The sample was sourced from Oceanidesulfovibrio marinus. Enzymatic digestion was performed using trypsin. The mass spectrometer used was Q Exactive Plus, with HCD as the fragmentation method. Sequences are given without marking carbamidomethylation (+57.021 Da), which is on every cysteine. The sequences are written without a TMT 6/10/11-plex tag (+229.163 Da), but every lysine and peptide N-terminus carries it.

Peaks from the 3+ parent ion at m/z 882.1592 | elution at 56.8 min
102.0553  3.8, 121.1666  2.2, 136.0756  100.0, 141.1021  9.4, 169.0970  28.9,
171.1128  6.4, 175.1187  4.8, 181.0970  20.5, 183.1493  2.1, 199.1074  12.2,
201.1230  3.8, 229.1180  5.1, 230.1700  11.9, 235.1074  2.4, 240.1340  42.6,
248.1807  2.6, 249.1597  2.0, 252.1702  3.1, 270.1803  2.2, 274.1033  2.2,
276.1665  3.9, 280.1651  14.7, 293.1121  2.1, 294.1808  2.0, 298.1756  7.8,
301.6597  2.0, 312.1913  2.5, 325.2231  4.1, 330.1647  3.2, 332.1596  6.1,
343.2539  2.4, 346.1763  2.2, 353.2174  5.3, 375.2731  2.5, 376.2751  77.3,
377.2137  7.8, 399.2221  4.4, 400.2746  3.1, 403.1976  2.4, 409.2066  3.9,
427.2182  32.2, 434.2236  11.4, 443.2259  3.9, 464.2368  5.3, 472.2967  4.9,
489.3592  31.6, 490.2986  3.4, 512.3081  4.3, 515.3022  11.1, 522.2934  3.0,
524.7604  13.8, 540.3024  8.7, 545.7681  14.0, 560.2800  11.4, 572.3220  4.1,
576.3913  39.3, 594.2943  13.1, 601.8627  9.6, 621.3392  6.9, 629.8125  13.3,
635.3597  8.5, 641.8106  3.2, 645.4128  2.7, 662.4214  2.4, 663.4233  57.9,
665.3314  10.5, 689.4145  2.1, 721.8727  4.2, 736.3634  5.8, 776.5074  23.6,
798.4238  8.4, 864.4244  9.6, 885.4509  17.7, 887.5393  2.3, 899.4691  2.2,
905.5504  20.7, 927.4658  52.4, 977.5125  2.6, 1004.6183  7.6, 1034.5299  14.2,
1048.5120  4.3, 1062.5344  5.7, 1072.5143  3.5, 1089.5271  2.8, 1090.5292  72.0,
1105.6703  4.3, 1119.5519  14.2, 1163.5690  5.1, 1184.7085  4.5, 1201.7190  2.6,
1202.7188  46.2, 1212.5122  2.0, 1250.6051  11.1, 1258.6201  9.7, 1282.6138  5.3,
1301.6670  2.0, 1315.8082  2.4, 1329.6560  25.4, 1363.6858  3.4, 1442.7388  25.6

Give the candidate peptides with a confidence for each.
1) LEYYEYPAALPTVELSSIK - very high, 99%

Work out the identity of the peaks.
376.2751 (y1); 489.3592 (y2); 576.3913 (y3); 663.4233 (y4); 776.5074 (y5); 905.5504 (y6); 1004.6183 (y7); 1105.6703 (y8); 1202.7188 (y9); 601.8627 (y9^2); 1315.8082 (y10); 343.2539 (b1); 472.2967 (b2); 635.3597 (b3); 798.4238 (b4); 927.4658 (b5); 1090.5292 (b6); 1258.6201 (b8); 1329.6560 (b9); 1442.7388 (b10); 645.4128 (y4-H2O); 887.5393 (y6-H2O); 1184.7085 (y9-H2O); 1072.5143 (b6-H2O); 899.4691 (a5); 1062.5344 (a6); 1301.6670 (a9); 141.1021 (int. PA-CO); 169.0970 (int. PA); 171.1128 (int. PT-CO); 181.0970 (int. PT-H2O); 199.1074 (int. PT); 201.1230 (int. TV); 229.1180 (int. VE); 240.1340 (int. PAA); 280.1651 (int. PTV-H2O); 293.1121 (int. EY); 294.1808 (int. LPT-H2O); 298.1756 (int. PTV); 312.1913 (int. LPT); 330.1647 (int. TVE); 332.1596 (int. YPA); 353.2174 (int. PAAL); 403.1976 (int. YPAA); 427.2182 (int. PTVE); 540.3024 (int. PTVEL); 102.0553 (immonium E); 136.0756 (immonium Y); 230.1700 (cleaved tag)

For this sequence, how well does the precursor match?
Since the calculated m/z is 882.1557, the error works out to +4.0 ppm.

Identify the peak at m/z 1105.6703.
m/z 1105.6703 represents y8, namely the last 8 residues (TVELSSIK), charge 1+.